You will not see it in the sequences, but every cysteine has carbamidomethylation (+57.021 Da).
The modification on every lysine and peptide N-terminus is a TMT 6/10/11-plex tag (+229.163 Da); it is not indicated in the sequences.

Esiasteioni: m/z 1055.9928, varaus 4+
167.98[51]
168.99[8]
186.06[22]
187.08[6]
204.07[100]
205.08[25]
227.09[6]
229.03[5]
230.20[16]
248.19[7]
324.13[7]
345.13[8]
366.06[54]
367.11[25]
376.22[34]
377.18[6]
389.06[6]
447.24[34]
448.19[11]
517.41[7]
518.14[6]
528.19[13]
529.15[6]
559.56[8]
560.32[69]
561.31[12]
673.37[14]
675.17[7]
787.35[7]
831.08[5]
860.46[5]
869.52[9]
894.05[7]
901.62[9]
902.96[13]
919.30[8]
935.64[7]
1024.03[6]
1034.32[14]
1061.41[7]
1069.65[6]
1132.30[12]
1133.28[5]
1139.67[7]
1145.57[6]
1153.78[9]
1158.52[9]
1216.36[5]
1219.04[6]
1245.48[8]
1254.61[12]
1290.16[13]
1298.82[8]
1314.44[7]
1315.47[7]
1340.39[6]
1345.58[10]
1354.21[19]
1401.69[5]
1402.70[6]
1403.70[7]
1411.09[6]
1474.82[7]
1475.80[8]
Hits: unknown
Precursor neutral mass: 4219.942 Da

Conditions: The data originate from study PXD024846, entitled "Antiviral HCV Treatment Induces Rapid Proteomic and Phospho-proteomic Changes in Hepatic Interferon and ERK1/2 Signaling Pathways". Taxonomy: Homo sapiens. The sample: material: liver biopsy; clinical group: chronic hepatitis C virus infection; treatment: before and after direct-acting antiviral therapy mixed in TMT plex. Mass spectrometer used: Orbitrap Fusion. Fragments were measured at unit resolution, so match them within 0.5 m/z.